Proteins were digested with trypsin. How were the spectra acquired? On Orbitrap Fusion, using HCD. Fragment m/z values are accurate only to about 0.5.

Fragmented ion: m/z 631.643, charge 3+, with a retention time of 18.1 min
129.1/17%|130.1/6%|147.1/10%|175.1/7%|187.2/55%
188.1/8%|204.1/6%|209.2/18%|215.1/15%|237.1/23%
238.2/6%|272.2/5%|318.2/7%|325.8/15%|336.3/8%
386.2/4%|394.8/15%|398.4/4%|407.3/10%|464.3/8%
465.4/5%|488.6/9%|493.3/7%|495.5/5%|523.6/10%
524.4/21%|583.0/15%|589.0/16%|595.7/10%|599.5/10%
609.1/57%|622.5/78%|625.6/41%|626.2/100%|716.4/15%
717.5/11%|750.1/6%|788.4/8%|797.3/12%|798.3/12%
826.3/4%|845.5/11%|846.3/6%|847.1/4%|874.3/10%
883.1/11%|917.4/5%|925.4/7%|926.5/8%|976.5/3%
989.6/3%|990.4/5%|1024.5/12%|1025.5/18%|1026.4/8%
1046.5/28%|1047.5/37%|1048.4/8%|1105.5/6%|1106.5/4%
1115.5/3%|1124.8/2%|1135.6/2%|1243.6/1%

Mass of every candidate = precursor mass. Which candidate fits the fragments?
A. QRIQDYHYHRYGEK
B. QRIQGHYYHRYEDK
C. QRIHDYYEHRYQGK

Best fit: C
Matched b and y fragment ions: 5 for A, 8 for B and 17 for C.

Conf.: secure, 98%
Explained peaks:
622.5 → y9^2
187.2 → y2-17
625.6 → prec-18^3
129.1 → y1-18
589.0 → y13^3
325.8 → b5^2
394.8 → y6^2
583.0 → b13^3 or y13-18^3
883.1 → y13^2
845.5 → b12^2
147.1 → y1
407.3 → b6^2
874.3 → b13^2 or y13-18^2
488.6 → b7^2
788.4 → y6
1105.5 → b8
204.1 → y2
495.5 → y4
917.4 → y7
398.4 → b3
1106.5 → b8+i
976.5 → b7
1243.6 → y9